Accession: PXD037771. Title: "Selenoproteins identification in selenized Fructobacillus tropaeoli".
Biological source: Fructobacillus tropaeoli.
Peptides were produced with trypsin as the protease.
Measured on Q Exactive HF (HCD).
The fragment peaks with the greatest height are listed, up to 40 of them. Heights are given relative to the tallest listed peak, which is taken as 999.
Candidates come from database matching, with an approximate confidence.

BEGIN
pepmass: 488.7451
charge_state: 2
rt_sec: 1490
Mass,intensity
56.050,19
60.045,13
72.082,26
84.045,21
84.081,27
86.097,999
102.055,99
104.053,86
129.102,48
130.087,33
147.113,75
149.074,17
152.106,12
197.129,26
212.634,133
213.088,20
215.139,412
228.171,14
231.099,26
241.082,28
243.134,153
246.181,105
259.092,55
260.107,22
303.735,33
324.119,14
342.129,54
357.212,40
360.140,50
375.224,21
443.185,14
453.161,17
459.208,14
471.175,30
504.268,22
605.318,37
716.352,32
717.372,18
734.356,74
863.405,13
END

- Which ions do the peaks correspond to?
  147.113 = y1; 246.181 = y2; 375.224 = y3; 504.268 = y4; 605.318 = y5; 734.356 = y6; 863.405 = y7; 243.134 = b2; 129.102 = y1-H2O; 130.087 = y1-NH3; 228.171 = y2-H2O; 357.212 = y3-H2O; 716.352 = y6-H2O; 215.139 = a2; 213.088 = internal ET-H2O; 231.099 = internal ET; 241.082 = internal EE-H2O; 259.092 = internal EE; 342.129 = internal EET-H2O; 360.140 = internal EET; 459.208 = internal TEEV; 72.082 = immonium V; 84.045 = immonium E-H2O; 84.081 = immonium K-NH3; 86.097 = immonium L/I; 102.055 = immonium E

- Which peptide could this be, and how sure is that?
  LEETEEVK [0.99]

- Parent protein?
  Acyl carrier protein (acpP, A0A3F3GZH4), residues 59 to 66.

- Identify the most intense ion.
  At m/z 86.097: immonium L/I, corresponding to the immonium ion of leucine or isoleucine.

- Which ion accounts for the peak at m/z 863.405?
  m/z 863.405 is labelled y7, which refers to the last 7 residues (EETEEVK), charge 1+.